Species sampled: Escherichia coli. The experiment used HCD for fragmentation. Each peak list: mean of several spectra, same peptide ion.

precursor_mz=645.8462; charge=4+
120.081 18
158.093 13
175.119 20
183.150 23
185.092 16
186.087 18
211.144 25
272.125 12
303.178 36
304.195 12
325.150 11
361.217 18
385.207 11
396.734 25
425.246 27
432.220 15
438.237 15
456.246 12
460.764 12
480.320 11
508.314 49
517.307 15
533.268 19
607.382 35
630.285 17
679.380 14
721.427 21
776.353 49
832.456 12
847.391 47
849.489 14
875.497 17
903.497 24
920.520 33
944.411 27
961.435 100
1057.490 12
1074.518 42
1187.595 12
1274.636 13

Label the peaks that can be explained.
  175.119 y1
  303.178 y2
  432.220 y3
  533.268 y4
  776.353 y6
  847.391 y7
  961.435 y8
  1074.518 y9
  1187.595 y10
  1274.636 y11
  211.144 b2
  508.314 b5
  607.382 b6
  721.427 b7
  849.489 b9
  920.520 b10
  158.093 y1-NH3
  630.285 y5-NH3
  944.411 y8-NH3
  1057.490 y9-NH3
  832.456 b9-NH3
  903.497 b10-NH3
  183.150 a2
  480.320 a5
  185.092 SP internal
  186.087 NA internal

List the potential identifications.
{"PLSPLVNAGAIATTSLINAENTEQR": "99%"}

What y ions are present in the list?
y1, y2, y3, y4, y6, y7, y8, y9, y10 and y11.